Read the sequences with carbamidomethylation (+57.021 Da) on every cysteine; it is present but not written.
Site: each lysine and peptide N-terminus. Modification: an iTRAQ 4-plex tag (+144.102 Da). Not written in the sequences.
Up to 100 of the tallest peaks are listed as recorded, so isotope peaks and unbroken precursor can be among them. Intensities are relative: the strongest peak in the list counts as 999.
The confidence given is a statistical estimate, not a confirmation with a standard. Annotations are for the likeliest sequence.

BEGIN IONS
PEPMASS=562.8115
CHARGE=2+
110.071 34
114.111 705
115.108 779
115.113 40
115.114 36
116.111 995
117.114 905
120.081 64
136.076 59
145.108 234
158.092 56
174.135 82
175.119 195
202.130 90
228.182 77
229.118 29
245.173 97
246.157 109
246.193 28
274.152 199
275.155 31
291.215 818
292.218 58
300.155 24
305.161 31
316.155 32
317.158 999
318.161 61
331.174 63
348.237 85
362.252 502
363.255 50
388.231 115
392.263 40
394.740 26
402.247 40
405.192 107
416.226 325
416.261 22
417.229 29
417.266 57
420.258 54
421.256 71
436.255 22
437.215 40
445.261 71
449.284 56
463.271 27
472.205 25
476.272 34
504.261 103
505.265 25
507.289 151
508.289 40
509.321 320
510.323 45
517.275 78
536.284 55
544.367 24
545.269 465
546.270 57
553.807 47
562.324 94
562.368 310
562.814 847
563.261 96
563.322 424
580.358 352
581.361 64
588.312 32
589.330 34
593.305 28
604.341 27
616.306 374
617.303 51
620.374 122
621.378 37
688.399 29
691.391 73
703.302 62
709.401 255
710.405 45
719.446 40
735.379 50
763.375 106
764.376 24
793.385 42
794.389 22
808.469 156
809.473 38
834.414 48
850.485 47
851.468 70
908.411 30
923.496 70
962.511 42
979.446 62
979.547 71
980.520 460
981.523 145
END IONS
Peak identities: b2+ = 317.16 | reporter ion = 116.11 | reporter ion = 117.11 | precursor++ = 562.81 | y1+ = 291.22 | reporter ion = 115.11 | reporter ion = 114.11 | y2+ = 362.25 | b4+ = 545.27 | b5+ = 616.31 | y4+ = 580.36 | b3+ = 416.23 | y3+ = 509.32 | y5+ = 709.40 | tag ion = 145.11 | y6+ = 808.47 | a3+ = 388.23 | b6+ = 763.38 | b1+ = 202.13 | a1+ = 174.14 | a4+ = 517.28 | y5-H2O+ = 691.39 | y7+ = 923.50 | immonium F = 120.08 | y4+ isotope = 581.36 | b2+ isotope = 318.16 | y1+ isotope = 292.22 | b4+ isotope = 546.27 | a6+ = 735.38 | y2+ isotope = 363.26 | b7+ = 834.41 | precursor-H2O++ = 553.81 | y5+ isotope = 710.41 | y3+ isotope = 510.32 | reporter ion = 115.11 | y6+ isotope = 809.47 | reporter ion = 115.11 | a5+ = 588.31 | b3+ isotope = 417.23 | int. VE = 229.12 | int. VEA = 300.16 | b6+ isotope = 764.38
Top candidate: GDVEAFAK, probability 99%
Formula: C45[13C]6H81N11[15N]2O15
Theoretical neutral mass: 1123.6117 Da
Bonds covered: 7 of 7
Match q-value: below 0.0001
Neutral mass: 1123.608 Da

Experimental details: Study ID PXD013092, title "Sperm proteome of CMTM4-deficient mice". The material is from Mus musculus. Sample details: material: sperm; itraq mix: Cmtm4 knockout and wild type. The enzyme used for digestion was trypsin. Data acquired on Q Exactive.